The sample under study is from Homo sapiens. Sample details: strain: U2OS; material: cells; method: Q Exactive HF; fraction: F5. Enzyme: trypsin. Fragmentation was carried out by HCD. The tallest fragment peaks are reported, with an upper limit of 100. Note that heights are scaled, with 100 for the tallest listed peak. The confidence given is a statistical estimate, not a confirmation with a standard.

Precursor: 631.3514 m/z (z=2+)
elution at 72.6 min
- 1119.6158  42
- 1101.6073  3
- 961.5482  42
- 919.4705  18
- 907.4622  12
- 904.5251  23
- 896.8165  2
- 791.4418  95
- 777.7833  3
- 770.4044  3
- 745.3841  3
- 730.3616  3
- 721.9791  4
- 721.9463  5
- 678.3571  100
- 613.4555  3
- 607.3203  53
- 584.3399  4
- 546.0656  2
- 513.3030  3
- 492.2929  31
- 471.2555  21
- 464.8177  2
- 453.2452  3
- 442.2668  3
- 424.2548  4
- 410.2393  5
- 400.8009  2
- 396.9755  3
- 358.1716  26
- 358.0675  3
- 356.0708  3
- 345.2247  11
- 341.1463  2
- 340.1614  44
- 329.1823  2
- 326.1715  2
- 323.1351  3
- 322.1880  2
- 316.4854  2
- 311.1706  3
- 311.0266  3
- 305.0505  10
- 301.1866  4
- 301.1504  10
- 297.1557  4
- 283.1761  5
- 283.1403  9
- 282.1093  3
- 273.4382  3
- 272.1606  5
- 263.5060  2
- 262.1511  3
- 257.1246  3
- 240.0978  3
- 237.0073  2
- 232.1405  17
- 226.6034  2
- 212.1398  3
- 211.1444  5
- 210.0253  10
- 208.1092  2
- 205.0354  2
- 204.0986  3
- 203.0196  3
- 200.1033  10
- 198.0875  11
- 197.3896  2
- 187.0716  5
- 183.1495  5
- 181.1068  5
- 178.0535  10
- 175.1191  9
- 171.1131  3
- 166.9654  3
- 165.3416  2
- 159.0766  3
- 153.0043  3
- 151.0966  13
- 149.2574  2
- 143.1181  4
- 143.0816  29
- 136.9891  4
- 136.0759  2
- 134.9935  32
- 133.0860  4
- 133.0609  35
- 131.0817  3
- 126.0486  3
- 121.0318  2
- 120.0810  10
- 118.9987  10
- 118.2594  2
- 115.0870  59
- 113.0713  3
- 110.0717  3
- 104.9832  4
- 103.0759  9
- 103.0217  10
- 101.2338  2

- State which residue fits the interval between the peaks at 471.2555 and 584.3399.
  The two peaks differ by 113.0844; this matches leucine or isoleucine (L/I), residue mass 113.0841.

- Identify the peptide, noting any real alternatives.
  (carb)-VGTGLLADFLGR (99%)

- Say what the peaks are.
  y6 (678.36) | y7 (791.44) | a1 (115.09) | y5 (607.32) | b4-H2O (340.16) | y11 (1119.62) | y9 (961.55) | y4 (492.29) | b1 (143.08) | b4 (358.17) | y8 (904.53) | b5 (471.26) | y2 (232.14) | y3 (345.22) | b2 (200.10) | b3 (301.15) | immonium F (120.08) | b3-H2O (283.14) | y1 (175.12) | int. TGL (272.16) | int. AD (187.07) | int. GL-CO (143.12) | b6 (584.34) | int. GL (171.11) | y11-H2O (1101.61) | int. GT (159.08) | b5-H2O (453.25) | int. GT-CO (131.08) | b8 (770.40) | int. GTGL (329.18)

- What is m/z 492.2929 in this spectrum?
  Ion: y4. m/z: 492.2929. Corresponds to the last 4 residues (FLGR), charge 1+.

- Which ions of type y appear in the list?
  y1, y2, y3, y4, y5, y6, y7, y8, y9 and y11.